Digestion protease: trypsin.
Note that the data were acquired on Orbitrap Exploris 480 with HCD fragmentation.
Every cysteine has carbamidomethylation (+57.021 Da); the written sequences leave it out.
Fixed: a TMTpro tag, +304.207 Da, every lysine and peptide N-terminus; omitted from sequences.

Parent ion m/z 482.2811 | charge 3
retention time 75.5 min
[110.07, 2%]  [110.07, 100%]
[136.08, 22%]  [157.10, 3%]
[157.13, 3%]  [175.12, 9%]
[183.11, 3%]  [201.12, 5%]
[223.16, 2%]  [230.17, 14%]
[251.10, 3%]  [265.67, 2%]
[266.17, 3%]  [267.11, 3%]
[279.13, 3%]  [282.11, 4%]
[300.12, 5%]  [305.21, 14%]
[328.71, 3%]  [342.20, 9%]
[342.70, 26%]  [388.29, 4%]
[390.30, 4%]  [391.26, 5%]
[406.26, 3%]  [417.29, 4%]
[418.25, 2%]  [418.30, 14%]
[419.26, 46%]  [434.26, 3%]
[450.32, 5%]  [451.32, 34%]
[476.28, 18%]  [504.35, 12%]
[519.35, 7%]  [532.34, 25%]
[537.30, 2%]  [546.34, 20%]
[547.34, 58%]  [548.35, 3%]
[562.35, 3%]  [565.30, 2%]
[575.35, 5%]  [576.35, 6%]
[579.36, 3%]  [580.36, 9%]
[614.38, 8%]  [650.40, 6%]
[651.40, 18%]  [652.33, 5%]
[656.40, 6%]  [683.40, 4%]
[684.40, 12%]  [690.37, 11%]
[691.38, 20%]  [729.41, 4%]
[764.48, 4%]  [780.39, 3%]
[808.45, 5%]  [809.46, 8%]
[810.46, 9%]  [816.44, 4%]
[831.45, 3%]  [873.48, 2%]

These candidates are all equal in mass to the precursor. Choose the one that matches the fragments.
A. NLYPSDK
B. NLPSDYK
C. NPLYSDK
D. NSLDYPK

Best fit: B
Per candidate, the matched b and y ions number 3 for A, 7 for B, 3 for C and 2 for D.

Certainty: firm, 99%
Matched peaks:
- imm. Y, 136.08
- PSD-H2O internal, 282.11
- PSD internal, 300.12
- tag ion, 305.21
- a1, 391.26
- b1, 419.26
- y1, 451.32
- parent-H2O 3+, 476.28
- a2, 504.35
- b2, 532.34
- y2, 614.38
- y3, 729.41
- y4, 816.44
- b5, 831.45